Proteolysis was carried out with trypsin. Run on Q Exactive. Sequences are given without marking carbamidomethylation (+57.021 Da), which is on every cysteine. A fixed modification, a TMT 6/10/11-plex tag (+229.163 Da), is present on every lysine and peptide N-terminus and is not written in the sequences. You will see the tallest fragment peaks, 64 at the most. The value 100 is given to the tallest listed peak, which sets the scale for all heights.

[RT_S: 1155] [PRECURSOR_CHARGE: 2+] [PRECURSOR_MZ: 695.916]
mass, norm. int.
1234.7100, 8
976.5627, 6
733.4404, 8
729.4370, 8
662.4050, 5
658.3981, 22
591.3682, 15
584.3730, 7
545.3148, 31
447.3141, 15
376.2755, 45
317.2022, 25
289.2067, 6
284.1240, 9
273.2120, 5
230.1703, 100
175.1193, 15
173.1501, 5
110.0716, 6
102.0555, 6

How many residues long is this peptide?
9 residues in total.

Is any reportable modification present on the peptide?
None.

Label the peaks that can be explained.
230.1703 (tag ion) | 376.2755 (y(1)) | 545.3148 (b(3)) | 317.2022 (b(1)) | 658.3981 (b(4)) | 591.3682 (y(3)) | 729.4370 (b(5)) | 733.4404 (y(5)) | 289.2067 (a(1)) | 102.0555 (imm(E)) | 662.4050 (y(4))

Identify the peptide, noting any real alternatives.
{"SVELAANTK": 0.99}

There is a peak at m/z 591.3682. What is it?
m/z 591.3682 is y(3): the last 3 residues (NTK), charge 1+.

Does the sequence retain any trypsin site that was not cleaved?
There are none.

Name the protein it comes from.
transketolase (tktb, Q6PHI8), residues 460 to 468.

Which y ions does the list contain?
y1, y3, y4 and y5.